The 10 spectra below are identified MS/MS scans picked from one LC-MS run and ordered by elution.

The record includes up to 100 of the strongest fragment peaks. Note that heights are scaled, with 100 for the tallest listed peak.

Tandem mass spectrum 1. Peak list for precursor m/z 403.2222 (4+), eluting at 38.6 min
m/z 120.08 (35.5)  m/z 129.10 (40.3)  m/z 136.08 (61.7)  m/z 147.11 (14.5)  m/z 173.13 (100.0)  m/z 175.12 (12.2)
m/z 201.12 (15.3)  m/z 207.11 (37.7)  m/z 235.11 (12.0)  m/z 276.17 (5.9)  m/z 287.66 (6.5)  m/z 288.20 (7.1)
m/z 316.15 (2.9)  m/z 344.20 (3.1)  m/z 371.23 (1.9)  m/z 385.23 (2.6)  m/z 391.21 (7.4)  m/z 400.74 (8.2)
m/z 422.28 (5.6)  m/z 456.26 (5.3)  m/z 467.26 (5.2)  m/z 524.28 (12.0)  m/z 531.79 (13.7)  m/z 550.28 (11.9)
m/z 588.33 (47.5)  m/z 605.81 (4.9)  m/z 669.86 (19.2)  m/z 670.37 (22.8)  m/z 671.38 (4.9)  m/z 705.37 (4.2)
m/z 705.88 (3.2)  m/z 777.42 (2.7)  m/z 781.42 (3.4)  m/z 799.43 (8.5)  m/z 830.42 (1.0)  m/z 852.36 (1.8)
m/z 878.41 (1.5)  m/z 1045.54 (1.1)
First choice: SLAYIERDVYRPK
Conf.: 99%
Bond coverage: 9 of 12
Ions assigned:
147.11 y1
777.42 y6
467.26 y7 2+
531.79 y8 2+
588.33 y9 2+
669.86 y10 2+
705.37 y11 2+
201.12 b2
524.28 b9 2+
605.81 b10 2+
129.10 y1-H2O
1045.54 y8-NH3
173.13 a2
207.11 internal-AY-CO
235.11 internal-AY
136.08 imm. Y
670.37 y10 2+ isotope

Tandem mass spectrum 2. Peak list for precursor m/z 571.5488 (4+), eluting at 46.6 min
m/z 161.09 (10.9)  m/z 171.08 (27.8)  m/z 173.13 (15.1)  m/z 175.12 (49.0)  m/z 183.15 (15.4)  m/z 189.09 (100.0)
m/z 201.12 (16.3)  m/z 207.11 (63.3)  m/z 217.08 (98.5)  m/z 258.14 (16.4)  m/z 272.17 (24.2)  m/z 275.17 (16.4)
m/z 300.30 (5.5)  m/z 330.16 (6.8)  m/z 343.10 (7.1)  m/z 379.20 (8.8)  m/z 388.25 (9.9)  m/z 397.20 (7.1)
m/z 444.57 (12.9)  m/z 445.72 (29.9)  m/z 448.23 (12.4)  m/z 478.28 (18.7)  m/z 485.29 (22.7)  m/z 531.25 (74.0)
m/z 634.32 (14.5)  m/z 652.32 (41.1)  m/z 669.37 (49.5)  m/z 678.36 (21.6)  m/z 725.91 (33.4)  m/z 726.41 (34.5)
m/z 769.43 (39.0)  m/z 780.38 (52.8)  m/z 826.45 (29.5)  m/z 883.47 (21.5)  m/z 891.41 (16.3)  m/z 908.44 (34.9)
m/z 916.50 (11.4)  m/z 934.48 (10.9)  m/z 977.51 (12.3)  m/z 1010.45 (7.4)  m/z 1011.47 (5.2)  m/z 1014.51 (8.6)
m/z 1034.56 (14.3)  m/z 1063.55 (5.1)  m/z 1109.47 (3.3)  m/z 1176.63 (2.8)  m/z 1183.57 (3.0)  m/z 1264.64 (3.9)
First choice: SELSTNNSLFRPPVESHIQK
Conf.: 99%
Bond coverage: 9 of 19
Ions assigned:
275.17 y2
1034.56 y9
669.37 y11 2+
725.91 y12 2+
769.43 y13 2+
826.45 y14 2+
883.47 y15 2+
977.51 y17 2+
217.08 b2
330.16 b3
258.14 y2-NH3
189.09 a2
726.41 y12 2+ isotope

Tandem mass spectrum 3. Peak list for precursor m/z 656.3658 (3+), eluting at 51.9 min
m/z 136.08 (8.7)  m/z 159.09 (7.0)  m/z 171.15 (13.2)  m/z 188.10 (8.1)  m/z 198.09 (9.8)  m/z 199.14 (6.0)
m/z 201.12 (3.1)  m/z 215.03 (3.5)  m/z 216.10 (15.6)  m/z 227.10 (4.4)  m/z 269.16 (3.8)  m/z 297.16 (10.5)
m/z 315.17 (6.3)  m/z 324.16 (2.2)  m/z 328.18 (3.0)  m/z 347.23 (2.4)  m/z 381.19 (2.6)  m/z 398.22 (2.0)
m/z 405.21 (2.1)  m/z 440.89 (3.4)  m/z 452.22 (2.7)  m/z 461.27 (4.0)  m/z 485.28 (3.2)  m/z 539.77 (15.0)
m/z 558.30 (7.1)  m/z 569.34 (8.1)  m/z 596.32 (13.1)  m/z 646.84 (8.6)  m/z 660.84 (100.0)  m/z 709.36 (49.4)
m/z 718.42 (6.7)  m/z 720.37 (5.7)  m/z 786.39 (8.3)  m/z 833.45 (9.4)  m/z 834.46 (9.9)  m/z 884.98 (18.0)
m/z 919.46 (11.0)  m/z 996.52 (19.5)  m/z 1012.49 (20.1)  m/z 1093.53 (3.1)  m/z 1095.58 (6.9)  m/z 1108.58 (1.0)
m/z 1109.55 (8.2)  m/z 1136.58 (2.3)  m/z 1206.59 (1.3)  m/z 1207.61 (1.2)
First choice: VVTWSRPYFLGTGSIRK
Conf.: 90%
Bond coverage: 4 of 16
Ions assigned:
718.42 y7
834.46 y14 2+
884.98 y15 2+
199.14 b2
1136.58 b9
405.21 b7-NH3 2+
171.15 a2
136.08 imm. Y
159.09 imm. W
Another precursor seems to contribute: VPDRGGRPNEIEPPPPEMPPWQK (4+), giving y4 558.30, y6 786.39, y8 1012.49, y9 1109.55

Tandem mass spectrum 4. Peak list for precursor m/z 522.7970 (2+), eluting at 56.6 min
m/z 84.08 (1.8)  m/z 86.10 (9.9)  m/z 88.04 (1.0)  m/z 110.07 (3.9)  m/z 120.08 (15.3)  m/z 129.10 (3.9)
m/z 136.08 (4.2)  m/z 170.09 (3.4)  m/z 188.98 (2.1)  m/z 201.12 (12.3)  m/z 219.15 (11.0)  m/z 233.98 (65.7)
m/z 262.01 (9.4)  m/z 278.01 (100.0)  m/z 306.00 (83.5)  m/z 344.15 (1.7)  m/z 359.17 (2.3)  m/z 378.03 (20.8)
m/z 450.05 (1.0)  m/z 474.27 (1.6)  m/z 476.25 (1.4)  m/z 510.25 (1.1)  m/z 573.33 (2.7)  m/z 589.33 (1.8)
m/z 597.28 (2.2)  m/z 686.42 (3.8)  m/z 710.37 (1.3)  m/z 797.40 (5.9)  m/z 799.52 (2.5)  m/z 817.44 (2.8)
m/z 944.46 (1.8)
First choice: NMLLVAEVR
Conf.: 90%
Bond coverage: 3 of 8
Ions assigned:
474.27 y4
573.33 y5
686.42 y6
359.17 b3
86.10 imm. L/I

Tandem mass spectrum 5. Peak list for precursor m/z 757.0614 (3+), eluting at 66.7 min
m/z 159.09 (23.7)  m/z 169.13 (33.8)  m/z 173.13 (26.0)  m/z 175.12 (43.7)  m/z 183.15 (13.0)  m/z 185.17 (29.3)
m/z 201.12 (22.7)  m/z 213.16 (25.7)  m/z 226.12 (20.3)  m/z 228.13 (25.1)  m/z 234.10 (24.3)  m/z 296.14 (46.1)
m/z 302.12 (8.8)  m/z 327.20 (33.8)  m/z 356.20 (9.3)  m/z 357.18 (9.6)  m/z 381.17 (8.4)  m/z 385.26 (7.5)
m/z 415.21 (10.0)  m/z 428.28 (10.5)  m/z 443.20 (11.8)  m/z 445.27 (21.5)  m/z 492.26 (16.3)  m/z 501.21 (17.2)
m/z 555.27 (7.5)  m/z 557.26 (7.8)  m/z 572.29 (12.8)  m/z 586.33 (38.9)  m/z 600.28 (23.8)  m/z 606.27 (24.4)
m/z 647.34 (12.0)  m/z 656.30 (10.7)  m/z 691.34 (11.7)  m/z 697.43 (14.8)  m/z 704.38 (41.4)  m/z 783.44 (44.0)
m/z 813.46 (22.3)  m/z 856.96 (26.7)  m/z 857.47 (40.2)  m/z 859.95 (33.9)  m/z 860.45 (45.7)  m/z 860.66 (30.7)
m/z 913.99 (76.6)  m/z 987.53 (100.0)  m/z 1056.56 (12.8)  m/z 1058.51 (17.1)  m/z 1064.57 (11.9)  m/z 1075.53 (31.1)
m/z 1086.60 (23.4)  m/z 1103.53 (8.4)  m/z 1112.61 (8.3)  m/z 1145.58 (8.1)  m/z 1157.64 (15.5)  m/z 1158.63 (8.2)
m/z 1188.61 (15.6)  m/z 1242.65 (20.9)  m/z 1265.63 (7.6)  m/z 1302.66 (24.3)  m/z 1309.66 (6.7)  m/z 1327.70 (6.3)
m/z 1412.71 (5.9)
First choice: GTHFNFAIVFMDLKRPGYR
Conf.: 90%
Bond coverage: 9 of 18
Ions assigned:
175.12 y1
492.26 y4
445.27 y7 2+
783.44 y13 2+
856.96 y14 2+
913.99 y15 2+
987.53 y16 2+
704.38 y17 3+
296.14 b3
443.20 b4
557.26 b5
1265.63 b11
415.21 a4
857.47 y14 2+ isotope

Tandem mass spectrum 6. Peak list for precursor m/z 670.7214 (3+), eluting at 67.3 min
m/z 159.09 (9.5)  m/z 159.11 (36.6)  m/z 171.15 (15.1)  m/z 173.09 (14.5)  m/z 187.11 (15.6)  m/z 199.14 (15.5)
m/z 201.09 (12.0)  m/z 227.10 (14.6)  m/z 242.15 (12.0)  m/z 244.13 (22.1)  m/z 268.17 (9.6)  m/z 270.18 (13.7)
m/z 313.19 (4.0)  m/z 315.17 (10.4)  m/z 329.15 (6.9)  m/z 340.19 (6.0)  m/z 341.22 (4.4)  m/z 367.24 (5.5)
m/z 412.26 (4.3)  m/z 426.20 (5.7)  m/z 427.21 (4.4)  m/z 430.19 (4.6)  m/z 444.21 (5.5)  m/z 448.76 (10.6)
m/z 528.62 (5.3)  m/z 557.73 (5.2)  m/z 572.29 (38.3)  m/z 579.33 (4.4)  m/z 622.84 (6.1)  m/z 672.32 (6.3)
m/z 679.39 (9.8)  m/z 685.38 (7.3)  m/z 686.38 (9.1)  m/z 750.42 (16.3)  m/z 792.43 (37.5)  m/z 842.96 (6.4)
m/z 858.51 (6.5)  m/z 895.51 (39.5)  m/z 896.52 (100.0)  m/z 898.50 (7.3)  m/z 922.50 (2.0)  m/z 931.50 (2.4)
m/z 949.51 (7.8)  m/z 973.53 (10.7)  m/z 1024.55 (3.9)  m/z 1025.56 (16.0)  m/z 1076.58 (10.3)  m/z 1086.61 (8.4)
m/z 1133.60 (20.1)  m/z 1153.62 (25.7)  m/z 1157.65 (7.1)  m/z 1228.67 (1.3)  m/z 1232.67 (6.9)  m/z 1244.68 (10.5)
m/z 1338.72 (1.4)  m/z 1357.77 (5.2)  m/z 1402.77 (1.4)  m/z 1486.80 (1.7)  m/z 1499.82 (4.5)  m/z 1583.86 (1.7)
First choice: VVAVAAPGLVGPGLTELGHPR
Conf.: 90%
Bond coverage: 9 of 20
Ions assigned:
579.33 y5
922.50 y8
1076.58 y10
1133.60 y11
1232.67 y12
1402.77 y14
1499.82 y15
750.42 y15 2+
199.14 b2
270.18 b3
171.15 a2
Another precursor seems to contribute: AEQTPELSALDLEKLEAR (3+), giving b2 201.09, b3 329.15, b4 430.19, y8 973.53, y9 1086.61, y10 1157.65, y11 1244.68, y12 1357.77, y13 1486.80, y14 1583.86

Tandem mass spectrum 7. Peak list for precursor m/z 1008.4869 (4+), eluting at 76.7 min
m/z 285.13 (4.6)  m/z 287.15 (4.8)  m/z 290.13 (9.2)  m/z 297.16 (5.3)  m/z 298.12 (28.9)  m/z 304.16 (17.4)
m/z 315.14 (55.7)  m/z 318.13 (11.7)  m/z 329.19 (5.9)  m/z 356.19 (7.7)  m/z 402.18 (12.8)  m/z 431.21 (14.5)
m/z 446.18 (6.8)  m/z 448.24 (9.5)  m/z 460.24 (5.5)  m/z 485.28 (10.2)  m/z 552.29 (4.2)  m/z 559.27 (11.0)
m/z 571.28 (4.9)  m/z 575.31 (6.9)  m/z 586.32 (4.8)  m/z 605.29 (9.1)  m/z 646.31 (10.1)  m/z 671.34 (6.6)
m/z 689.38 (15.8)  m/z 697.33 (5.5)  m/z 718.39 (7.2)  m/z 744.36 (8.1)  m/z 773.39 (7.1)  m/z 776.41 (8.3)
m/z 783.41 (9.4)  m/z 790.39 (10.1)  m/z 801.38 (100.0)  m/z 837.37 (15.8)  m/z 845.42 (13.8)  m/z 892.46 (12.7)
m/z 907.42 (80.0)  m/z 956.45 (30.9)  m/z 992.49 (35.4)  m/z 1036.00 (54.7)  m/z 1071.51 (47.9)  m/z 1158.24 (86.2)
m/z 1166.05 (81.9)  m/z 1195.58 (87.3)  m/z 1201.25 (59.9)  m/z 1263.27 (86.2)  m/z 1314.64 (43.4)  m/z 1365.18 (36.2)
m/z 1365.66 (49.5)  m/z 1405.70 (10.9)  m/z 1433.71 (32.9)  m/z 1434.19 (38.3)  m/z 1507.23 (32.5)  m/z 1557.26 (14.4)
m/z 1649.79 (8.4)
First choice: LMWQSSSVVFHTGAGISTASGIPDFRGPHGVWTMEER
Conf.: 90%
Bond coverage: 14 of 36
Ions assigned:
304.16 y2
801.38 y13 2+
907.42 y15 2+
605.29 y15 3+
992.49 y17 2+
1036.00 y18 2+
1071.51 y19 2+
1314.64 y25 2+
1365.18 y26 2+
1433.71 y27 2+
1507.23 y28 2+
1649.79 y31 2+
1158.24 y33 3+
431.21 b3
559.27 b4
646.31 b5
290.13 internal-MW-CO
315.14 internal-WQ
318.13 internal-MW
329.19 internal-AGIS
402.18 internal-WQS
446.18 internal-MWQ
448.24 internal-RGPH

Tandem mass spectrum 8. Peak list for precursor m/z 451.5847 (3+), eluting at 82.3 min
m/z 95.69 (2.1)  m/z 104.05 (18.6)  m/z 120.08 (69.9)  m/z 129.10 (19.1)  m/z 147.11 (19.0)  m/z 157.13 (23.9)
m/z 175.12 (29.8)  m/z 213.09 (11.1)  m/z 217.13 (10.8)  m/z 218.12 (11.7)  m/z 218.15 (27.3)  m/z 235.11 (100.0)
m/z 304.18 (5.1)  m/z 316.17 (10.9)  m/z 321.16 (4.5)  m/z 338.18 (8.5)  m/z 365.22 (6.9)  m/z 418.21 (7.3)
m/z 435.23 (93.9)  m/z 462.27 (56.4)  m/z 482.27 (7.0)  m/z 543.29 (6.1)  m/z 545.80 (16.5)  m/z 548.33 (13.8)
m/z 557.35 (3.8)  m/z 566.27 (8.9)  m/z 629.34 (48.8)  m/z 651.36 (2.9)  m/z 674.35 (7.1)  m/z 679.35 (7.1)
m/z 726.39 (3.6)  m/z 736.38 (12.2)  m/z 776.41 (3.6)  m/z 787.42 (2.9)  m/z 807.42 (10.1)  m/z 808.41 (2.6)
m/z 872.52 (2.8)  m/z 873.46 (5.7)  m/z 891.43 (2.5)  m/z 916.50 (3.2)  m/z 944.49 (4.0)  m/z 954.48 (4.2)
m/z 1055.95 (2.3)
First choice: ALITFAGMIPYR
Conf.: 99%
Bond coverage: 8 of 11
Ions assigned:
175.12 y1
338.18 y2
435.23 y3
218.12 y3 2+
548.33 y4
679.35 y5
736.38 y6
807.42 y7
954.48 y8
321.16 y2-NH3
418.21 y3-NH3
787.42 b8-H2O
157.13 a2
104.05 imm. M
120.08 imm. F

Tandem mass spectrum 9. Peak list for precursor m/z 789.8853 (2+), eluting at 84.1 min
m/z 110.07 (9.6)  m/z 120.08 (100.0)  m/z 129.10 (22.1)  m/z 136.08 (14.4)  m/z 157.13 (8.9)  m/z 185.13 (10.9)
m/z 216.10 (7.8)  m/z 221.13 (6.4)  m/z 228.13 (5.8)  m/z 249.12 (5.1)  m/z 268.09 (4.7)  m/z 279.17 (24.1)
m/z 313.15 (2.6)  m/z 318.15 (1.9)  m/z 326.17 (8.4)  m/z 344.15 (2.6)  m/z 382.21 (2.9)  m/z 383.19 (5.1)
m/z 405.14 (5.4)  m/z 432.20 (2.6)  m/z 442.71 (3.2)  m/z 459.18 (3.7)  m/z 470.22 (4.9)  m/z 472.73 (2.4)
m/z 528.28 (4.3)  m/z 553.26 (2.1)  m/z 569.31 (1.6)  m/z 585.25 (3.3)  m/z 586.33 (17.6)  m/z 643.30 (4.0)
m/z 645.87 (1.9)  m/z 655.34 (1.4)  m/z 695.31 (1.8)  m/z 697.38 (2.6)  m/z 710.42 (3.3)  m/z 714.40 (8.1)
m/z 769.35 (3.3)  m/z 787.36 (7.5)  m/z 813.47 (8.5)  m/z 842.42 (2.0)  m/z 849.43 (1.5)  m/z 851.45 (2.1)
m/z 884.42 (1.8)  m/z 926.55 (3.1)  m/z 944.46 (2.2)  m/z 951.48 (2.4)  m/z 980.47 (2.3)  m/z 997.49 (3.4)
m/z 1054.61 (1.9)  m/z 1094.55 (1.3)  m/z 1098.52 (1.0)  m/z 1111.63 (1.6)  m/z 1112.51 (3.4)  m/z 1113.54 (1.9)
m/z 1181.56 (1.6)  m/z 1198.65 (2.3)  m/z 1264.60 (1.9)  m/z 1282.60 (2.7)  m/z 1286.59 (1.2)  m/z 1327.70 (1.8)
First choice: ALSQQDSGPLDSTFI
Conf.: 99%
Bond coverage: 9 of 14
Ions assigned:
279.17 y2
849.43 y8
185.13 b2
528.28 b5
643.30 b6
787.36 b8
884.42 b9
997.49 b10
1112.51 b11
382.21 b4-H2O
383.19 b4-NH3
769.35 b8-H2O
980.47 b10-NH3
1282.60 b13-H2O
157.13 a2
216.10 internal-SQ
221.13 internal-TF-CO
249.12 internal-TF
326.17 internal-PLD
344.15 internal-SQQ
459.18 internal-SQQD
120.08 imm. F

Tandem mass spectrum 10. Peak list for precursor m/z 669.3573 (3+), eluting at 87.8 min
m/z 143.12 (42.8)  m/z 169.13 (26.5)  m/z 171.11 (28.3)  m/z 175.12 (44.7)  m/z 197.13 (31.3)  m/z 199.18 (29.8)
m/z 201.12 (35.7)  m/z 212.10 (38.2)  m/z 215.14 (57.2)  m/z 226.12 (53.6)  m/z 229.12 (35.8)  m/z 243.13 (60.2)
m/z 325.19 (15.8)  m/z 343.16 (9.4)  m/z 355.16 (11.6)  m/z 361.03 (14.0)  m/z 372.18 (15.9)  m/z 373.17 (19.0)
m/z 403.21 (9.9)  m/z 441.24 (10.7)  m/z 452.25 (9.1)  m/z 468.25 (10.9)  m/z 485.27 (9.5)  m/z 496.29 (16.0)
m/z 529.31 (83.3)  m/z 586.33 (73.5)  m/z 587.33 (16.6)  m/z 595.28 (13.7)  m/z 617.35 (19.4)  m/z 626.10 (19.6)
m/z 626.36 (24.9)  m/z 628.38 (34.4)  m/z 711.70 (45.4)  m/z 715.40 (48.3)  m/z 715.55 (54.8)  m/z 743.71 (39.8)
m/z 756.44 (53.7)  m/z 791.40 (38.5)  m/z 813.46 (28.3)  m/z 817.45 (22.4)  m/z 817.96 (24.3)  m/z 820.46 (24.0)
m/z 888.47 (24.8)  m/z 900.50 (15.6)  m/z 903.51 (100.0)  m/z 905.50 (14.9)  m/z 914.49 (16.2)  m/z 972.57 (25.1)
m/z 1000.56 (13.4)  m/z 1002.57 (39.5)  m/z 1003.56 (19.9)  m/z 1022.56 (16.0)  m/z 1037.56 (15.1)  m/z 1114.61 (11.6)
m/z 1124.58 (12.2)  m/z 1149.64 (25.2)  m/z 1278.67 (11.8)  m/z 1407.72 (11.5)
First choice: GSVELLEEFVFQVPKER
Conf.: 99%
Bond coverage: 10 of 16
Ions assigned:
175.12 y1
529.31 y4
628.38 y5
756.44 y6
903.51 y7
452.25 y7 2+
1002.57 y8
1149.64 y9
1278.67 y10
1407.72 y11
817.45 y13 2+
373.17 b4
226.12 b3-H2O
355.16 b4-H2O
468.25 b5-H2O
325.19 internal-QVP
372.18 internal-LEE

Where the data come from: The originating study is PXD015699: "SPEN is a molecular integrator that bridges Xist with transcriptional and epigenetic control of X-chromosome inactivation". The specimen is from Mus musculus. Sample details: material: nuclear extract; extract: GFP-trap immunoprecipitate. Digestion of the proteins employed trypsin. MS2 spectra: HCD, acquired on Q Exactive HF-X.